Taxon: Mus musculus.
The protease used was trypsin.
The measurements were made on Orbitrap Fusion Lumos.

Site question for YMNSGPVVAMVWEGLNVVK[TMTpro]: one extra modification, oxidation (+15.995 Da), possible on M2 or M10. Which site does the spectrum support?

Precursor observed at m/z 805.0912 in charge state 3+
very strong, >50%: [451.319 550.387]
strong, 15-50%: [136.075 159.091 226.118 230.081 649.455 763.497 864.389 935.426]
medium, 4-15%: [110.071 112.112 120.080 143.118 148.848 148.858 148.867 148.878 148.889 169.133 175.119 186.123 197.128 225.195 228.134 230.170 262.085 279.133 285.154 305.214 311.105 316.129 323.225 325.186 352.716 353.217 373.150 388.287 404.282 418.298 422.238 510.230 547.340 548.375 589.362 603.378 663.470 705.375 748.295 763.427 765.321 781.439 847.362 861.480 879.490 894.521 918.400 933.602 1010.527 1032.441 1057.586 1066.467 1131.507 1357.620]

M2 bears the modification, and the peptide is YM[Oxidation]NSGPVVAMVWEGLNVVK[TMTpro]. Evidence: b(2) at 311.105, b(8) at 864.389 and b(9) at 935.426. Fits M2. Does not fit M10.

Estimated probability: 95%
Ions assigned:
y(2) 550.387
y(1) 451.319
imm W 159.091
b(9) 935.426
y(4) 763.497
b(8) 864.389
imm Y 136.075
y(3) 649.455
whole tag 305.214
internal-WEG 373.150
internal-WE 316.129
y(6) 933.602
b(2) 311.105
b(7) 765.321
internal-GLN 285.154
b(9)-NH3 918.400
b(10) 1066.467
internal-PV 197.128
b(7)-NH3 748.295
internal-LN 228.134
internal-PV-CO 169.133
internal-M[Oxidation]N 262.085
b(8)-NH3 847.362
internal-GPVV 353.217